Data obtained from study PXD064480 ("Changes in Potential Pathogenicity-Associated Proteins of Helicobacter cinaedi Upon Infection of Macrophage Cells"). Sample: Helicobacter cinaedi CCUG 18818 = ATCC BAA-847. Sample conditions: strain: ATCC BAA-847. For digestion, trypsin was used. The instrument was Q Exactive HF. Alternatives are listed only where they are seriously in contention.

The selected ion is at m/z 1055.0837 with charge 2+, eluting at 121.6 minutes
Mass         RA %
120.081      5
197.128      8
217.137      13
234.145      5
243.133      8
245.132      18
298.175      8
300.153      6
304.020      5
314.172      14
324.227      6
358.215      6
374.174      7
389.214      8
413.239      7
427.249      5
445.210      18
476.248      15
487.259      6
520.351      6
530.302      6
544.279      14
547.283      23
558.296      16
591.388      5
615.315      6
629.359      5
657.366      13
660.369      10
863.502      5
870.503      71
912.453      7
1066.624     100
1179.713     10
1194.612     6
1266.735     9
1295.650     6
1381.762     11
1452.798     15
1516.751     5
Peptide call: LMIEAVADSIPVPLIASGGAGK
Reliability: 99%
Calculated mass: 2108.1551 Da
Matched intensity: 87%
Backbone bonds with an ion: 14 of 21
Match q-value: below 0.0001
Protein: Imidazole glycerol phosphate synthase subunit HisF (hisF, A0AAI8MPS4)
Location: 187-208
Protein's organism: Helicobacter cinaedi
Precursor neutral mass: 2108.153 Da
Residues whose order the peaks leave open: L1-M2, P11-V12, P13-L14, G18-K22
Ions assigned: 389.214 y_5 | 476.248 y_6 | 547.283 y_7 | 660.369 y_8 | 870.503 y_10 | 1066.624 y_12 | 1179.713 y_13 | 1266.735 y_14 | 1381.762 y_15 | 1452.798 y_16 | 245.132 b_2 | 358.215 b_3 | 487.259 b_4 | 558.296 b_5 | 657.366 b_6 | 912.453 b_9-H2O | 217.137 a_2 | 530.302 a_5 | 197.128 int(PV) | 243.133 int(IE) | 298.175 int(SIP) | 300.153 int(EAV) | 314.172 int(IEA) | 324.227 int(PLI) | 374.174 int(MIE) | 413.239 int(IEAV) | 445.210 int(MIEA) | 520.351 int(PVPLI) | 591.388 int(PVPLIA)